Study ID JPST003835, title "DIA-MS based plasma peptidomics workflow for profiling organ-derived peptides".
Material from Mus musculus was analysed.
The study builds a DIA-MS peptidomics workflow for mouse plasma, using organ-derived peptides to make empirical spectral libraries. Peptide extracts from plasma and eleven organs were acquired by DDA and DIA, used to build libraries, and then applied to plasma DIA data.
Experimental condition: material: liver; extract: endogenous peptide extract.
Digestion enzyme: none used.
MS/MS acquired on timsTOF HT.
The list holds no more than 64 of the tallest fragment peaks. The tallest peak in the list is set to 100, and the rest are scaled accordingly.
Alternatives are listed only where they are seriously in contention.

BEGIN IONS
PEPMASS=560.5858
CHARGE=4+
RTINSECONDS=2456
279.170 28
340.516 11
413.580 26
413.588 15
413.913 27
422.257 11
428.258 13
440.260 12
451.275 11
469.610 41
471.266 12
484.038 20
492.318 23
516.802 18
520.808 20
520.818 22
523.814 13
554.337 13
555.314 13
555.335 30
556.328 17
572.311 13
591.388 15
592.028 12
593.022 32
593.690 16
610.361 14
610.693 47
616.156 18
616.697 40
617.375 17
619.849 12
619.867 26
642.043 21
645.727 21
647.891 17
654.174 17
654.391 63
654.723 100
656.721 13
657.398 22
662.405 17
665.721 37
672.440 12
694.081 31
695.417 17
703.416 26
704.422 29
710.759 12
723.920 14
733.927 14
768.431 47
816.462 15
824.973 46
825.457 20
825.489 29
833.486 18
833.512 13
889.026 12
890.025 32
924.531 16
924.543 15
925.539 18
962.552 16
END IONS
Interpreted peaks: {"y2": 279.170, "b12+++": 413.580, "b12+++ isotope": 413.913, "b14+++": 469.610, "int. KRAD": 471.266, "b6": 554.337, "p-NH3++++": 556.328, "y5": 591.388, "b17+++": 593.022, "int. PAELKA": 610.361, "b18+++": 616.697, "b12++": 619.867, "b19+++": 654.391, "b19+++ isotope": 654.723, "b20+++": 703.416, "b15++": 768.431, "b16-NH3++": 816.462, "b16++": 824.973, "y7": 833.512, "b17++": 889.026, "b18++": 924.543}
Peptide candidates:
  [Acetyl]-AAAKVALTKRADPAELKAIFL | strong
Modifications: acetylation on the N-terminus
Mass error: +1.8 ppm
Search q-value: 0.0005
From protein: Electrogenic aspartate/glutamate antiporter SLC25A13, mitochondrial (Slc25a13, Q9QXX4)
Residues: 2-22
Neutral mass: 2238.314 Da
Order not fixed by the main ion series: A1-A6, L7-D12, P13-A14